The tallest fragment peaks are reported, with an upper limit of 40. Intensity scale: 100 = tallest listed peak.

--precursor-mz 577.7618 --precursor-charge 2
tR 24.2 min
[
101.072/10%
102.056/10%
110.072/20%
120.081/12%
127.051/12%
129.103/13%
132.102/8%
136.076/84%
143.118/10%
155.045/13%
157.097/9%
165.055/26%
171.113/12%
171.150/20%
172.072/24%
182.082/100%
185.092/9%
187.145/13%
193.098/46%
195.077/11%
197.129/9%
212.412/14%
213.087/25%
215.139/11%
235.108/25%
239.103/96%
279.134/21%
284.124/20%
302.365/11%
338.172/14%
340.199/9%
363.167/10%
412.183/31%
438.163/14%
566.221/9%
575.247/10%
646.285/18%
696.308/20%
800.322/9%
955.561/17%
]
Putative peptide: GNPDAQYAVGY [75%]
Neutral mass: 1153.509 Da
Matched peaks:
* 182.082 = y1 +Y
* 239.103 = y2 +G
* 338.172 = y3 +V
* 172.072 = b2 +GN
* 155.045 = b2-NH3
* 438.163 = b5-NH3
* 566.221 = b6-NH3
* 800.322 = b8-NH3
* 129.103 = int VG-CO
* 143.118 = int AV-CO
* 157.097 = int VG
* 171.113 = int AV
* 185.092 = int PD-CO
* 213.087 = int PD
* 235.108 = int YA
* 284.124 = int PDA
* 363.167 = int AQY
* 412.183 = int PDAQ
* 575.247 = int PDAQY
* 646.285 = int PDAQYA
* 101.072 = Imm-Q
* 136.076 = Imm-Y

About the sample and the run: Organism of origin: Legionella pneumophila. Protease for the digest: trypsin. Instrument = Q Exactive; fragmentation = HCD.